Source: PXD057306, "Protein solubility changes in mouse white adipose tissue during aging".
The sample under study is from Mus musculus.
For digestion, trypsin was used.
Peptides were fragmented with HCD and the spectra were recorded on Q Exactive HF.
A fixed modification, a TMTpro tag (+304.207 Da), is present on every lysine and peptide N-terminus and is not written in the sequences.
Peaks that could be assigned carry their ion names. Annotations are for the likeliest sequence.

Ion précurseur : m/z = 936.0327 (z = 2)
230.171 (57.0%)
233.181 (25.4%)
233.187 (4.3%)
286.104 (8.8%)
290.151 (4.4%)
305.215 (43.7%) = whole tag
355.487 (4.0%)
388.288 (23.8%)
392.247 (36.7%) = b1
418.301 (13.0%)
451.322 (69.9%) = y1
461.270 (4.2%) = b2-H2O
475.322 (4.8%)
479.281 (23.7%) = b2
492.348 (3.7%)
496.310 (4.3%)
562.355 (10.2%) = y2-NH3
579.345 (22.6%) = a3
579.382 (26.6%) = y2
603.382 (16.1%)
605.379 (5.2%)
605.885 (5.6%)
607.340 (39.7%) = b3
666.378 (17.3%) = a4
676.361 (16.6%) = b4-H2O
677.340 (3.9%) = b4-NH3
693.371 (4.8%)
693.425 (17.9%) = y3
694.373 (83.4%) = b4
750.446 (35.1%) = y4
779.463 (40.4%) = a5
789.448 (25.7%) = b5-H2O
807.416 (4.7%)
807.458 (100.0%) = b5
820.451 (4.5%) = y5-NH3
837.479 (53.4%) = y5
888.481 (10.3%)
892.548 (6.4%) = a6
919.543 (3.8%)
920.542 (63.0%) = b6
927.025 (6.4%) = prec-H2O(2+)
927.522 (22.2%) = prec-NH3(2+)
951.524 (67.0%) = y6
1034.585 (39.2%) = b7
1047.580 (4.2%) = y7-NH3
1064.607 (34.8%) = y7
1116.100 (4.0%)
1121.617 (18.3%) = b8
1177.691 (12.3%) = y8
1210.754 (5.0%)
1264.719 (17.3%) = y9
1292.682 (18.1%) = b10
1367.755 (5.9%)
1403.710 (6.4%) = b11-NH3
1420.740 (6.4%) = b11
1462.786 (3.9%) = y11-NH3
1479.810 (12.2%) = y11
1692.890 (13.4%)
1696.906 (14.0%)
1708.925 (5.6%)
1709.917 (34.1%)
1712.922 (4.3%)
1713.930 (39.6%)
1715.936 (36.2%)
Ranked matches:
1. SSQSLLNSGNQK (99%)
Calculated monoisotopic mass: 1870.0405 Da; Share of listed intensity explained: 73%; Bond coverage: 11 of 11; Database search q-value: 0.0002; Order taken from the database: none